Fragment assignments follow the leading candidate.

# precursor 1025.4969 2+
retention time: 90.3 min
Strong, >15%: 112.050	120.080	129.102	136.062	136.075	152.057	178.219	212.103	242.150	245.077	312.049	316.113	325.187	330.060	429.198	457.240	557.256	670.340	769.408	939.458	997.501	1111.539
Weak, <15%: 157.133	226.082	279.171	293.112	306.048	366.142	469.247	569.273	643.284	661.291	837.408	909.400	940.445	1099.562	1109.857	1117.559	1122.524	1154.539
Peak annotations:
  279.171 y2+ +IF
  939.458 y9+
  245.077 b2+ +DE
  316.113 b3+ +A
  429.198 b4+ +I
  557.256 b5+ +Q
  670.340 b6+ +I
  769.408 b7+ +V
  997.501 b9+ +NN
  1111.539 b10+ +N
  212.103 internal NP
  242.150 internal IQ
  120.080 imm(F)
  136.075 imm(Y)
Rank 1: DEAIQIVNNNPYGNGTAIF
Probability correct: 99%
Modifications: none; Chemical formula: C90H136N24O31; Calculated mass: 2048.9803 Da; Explained intensity: 51%; Backbone bonds with an ion: 9 of 18; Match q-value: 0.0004; Neutral mass: 2048.979 Da

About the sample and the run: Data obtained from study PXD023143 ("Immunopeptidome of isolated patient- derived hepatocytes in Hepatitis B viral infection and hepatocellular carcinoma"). The material is from Homo sapiens. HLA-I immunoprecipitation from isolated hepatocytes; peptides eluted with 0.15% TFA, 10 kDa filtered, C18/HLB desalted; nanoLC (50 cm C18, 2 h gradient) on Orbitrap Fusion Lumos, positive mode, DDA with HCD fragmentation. Recorded for this sample: extract: HLA-I bound peptides (immunoprecipitation). Take into account that no protease digestion was applied to these peptides. Acquisition: HCD on Orbitrap Fusion Lumos.